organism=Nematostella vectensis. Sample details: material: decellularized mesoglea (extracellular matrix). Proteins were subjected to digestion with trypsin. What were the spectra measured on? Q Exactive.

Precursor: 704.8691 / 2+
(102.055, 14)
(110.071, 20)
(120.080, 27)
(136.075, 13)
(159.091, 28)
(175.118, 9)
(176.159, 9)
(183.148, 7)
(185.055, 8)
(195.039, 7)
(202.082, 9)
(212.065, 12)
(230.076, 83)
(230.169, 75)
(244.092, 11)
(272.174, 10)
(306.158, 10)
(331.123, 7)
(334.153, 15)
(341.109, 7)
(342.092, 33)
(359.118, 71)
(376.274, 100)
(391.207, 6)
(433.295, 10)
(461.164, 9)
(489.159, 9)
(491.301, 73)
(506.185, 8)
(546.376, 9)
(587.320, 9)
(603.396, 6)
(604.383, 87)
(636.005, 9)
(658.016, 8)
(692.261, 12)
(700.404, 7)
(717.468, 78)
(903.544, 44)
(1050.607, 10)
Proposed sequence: DNEFWLLDK[TMT6plex] (confidence 0.99)
Modifications: a TMT 6/10/11-plex tag on K9 | Matched intensity: 84% | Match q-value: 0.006 | Residues the ladder does not order: D1-N2
Interpreted peaks:
(102.055, 14) immonium E
(110.071, 20) unknown
(120.080, 27) immonium F
(136.075, 13) unknown
(159.091, 28) immonium W
(175.118, 9) unknown
(176.159, 9) unknown
(183.148, 7) unknown
(185.055, 8) unknown
(195.039, 7) unknown
(202.082, 9) a2
(212.065, 12) b2-H2O
(230.076, 83) b2
(230.169, 75) intact tag
(244.092, 11) int(NE)
(272.174, 10) unknown
(306.158, 10) int(FW-CO)
(331.123, 7) a3
(334.153, 15) int(FW)
(341.109, 7) b3-H2O
(342.092, 33) b3-NH3
(359.118, 71) b3
(376.274, 100) y1
(391.207, 6) unknown
(433.295, 10) unknown
(461.164, 9) unknown
(489.159, 9) b4-NH3
(491.301, 73) y2
(506.185, 8) b4
(546.376, 9) unknown
(587.320, 9) unknown
(603.396, 6) unknown
(604.383, 87) y3
(636.005, 9) unknown
(658.016, 8) unknown
(692.261, 12) b5
(700.404, 7) unknown
(717.468, 78) y4
(903.544, 44) y5
(1050.607, 10) y6